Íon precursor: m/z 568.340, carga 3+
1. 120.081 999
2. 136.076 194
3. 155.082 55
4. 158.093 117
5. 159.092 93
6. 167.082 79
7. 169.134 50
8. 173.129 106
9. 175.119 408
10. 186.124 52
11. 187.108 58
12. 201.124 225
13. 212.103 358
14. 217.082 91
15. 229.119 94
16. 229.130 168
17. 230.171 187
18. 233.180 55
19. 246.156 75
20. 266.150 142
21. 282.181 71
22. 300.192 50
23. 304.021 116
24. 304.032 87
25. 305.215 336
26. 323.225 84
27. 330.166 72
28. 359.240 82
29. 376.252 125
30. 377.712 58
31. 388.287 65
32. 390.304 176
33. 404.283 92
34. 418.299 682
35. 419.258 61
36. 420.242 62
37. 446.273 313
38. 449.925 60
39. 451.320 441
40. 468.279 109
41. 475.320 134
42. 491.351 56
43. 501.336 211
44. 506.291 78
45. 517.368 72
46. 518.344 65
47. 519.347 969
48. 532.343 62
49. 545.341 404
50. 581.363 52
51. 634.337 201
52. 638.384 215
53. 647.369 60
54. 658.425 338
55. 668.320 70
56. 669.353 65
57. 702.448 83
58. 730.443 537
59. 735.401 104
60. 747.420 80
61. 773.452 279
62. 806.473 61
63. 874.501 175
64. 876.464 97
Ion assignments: 175.119 -> y1 +R | 246.156 -> y2 +A | 359.240 -> y3 +I | 446.273 -> y4 +S | 545.341 -> y5 +V | 658.425 -> y6 +I | 773.452 -> y7 +D | 874.501 -> y8 +T | 418.299 -> b1 +[+304.2071]-L | 519.347 -> b2 +T | 730.443 -> b4 +PN | 158.093 -> y1-17 | 229.130 -> y2-17 | 501.336 -> b2-18 | 390.304 -> a1 | 491.351 -> a2 | 702.448 -> a4 | 173.129 -> internal VT-28 | 187.108 -> internal VS | 201.124 -> internal VT | 212.103 -> internal PN | 217.082 -> internal TD | 229.119 -> internal DI | 282.181 -> internal IVS-18 | 300.192 -> internal IVS | 330.166 -> internal TDI | 305.215 -> cleaved tag
Best match: [+304.2071]-LTPNVTDIVSIAR (confidence 99%)
Modified residues: a TMTpro tag on the N-terminus; Theoretical neutral mass: 1701.9950 Da; Intensity explained: 58%; Neutral mass: 1701.998 Da; Stretches of unproven order: P3-N4

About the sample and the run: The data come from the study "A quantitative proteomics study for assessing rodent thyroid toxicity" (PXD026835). The sample originates from Rattus norvegicus. Conditions of this sample: strain: Wistar (RjHan:WI), male; material: liver; fraction: 1. Proteins were proteolysed with trypsin. Note that the data were acquired on Q Exactive HF with HCD fragmentation.